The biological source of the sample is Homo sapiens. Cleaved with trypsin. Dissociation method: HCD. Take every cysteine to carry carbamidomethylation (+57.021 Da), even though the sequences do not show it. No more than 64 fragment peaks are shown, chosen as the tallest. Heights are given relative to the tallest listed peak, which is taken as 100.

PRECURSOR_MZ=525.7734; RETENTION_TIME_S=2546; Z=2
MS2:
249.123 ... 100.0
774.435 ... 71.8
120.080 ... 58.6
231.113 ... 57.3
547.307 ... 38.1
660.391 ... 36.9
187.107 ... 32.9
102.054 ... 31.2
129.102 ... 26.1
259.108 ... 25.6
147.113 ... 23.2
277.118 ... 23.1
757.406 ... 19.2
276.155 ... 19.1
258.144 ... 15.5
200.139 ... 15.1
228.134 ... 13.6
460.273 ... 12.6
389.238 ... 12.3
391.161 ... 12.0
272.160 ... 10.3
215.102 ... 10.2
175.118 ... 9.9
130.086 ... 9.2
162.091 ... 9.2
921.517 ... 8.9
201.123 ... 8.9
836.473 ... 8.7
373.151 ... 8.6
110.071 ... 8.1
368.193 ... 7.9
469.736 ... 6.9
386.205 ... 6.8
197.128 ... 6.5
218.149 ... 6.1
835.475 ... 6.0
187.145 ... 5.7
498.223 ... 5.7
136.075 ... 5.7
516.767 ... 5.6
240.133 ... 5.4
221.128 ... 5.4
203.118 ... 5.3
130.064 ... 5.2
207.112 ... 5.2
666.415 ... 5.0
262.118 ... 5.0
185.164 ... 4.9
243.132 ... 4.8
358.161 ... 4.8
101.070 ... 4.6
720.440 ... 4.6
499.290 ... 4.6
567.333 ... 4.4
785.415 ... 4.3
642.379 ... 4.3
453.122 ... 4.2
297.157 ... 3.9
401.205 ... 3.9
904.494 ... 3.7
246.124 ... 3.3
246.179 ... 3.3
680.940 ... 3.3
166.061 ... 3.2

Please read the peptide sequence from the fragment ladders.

Precursor (2+) at m/z 525.7734: neutral mass 1049.532 Da.

From a start of water plus a proton (19.018), the y ions read from the C-terminal end:
y1 147.113: +128.095 = K
y2 276.155: +129.042 = E
y3 389.238: +113.083 = L/I
y4 460.273: +71.035 = A
y5 547.307: +87.034 = S
y6 660.391: +113.084 = L/I
y7 774.435: +114.044 = N
What is left from the last y ion to MH+: 276.10 = a gap (could be E + F, in either order)

Beginning at a proton (1.007), read the b ions from the N-terminus:
b2 277.118: +276.111 = a gap (could be E + F, in either order)
b3 391.161: +114.043 = N

Reading, N- to C-terminus: <gap 276.111>NLSALEK (unresolved stretches are given as masses). L = Leu or Ile.

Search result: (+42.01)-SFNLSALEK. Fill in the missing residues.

276.111 = (+42.01)-SF (calculated 276.111)
Its calculated mass is 1049.539 Da, and the precursor gives 1049.532.

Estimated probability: 99%
Fragment ions: 102.054 a1, 120.080 Imm-F, 129.102 y1-H2O, 130.086 y1-NH3, 147.113 y1, 200.139 internal NL-CO, 201.123 internal LS, 228.134 internal NL, 243.132 internal LE, 249.123 a2, 258.144 y2-H2O, 259.108 b2-H2O, 262.118 internal FN, 272.160 internal LSA, 276.155 y2, 277.118 b2, 373.151 b3-H2O, 386.205 internal NLSA, 389.238 y3, 391.161 b3, 401.205 internal SALE, 460.273 y4, 516.767 p-H2O²⁺, 547.307 y5, 642.379 y6-H2O, 660.391 y6, 757.406 y7-NH3, 774.435 y7